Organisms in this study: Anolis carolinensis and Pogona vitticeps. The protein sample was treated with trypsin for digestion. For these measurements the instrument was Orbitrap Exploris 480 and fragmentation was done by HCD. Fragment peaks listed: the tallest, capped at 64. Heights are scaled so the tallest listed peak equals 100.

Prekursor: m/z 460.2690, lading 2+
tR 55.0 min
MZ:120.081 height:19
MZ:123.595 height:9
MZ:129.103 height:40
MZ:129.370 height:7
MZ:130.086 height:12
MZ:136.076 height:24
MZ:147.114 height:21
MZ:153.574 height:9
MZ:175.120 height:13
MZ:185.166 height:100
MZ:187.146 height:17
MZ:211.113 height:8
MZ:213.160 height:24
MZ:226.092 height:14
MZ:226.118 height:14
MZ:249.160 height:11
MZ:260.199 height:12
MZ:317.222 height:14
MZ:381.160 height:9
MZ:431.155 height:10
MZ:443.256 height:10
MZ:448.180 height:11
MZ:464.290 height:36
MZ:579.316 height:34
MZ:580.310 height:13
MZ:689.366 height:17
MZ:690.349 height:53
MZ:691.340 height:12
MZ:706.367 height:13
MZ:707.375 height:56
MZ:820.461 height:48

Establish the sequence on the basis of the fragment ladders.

For the precursor at m/z 460.2690 in charge state 2+, the neutral mass is 918.523 Da.

y ions: C-terminus first, starting mass water plus a proton (19.018):
y1 147.114: +128.096 = K
y2 260.199: +113.085 = L/I
y3 317.222: +57.023 = G
y4 464.290: +147.068 = F
y5 579.316: +115.026 = D
y6 707.375: +128.059 = Q
y7 820.461: +113.086 = L/I
Delta (MH+ - last y): 99.07 = V

The sequence assigned to this spectrum is VLQDFGLK, and its computed mass is 918.517 Da. Telling L from I takes more than these masses.

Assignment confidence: confident, 99%
Fragment assignments: 120.081 (imm(F)), 129.103 (y(1)-H2O), 130.086 (y(1)-NH3), 147.114 (y(1)), 185.166 (a(2)), 213.160 (b(2)), 260.199 (y(2)), 317.222 (y(3)), 464.290 (y(4)), 579.316 (y(5)), 689.366 (y(6)-H2O), 690.349 (y(6)-NH3), 707.375 (y(6)), 820.461 (y(7))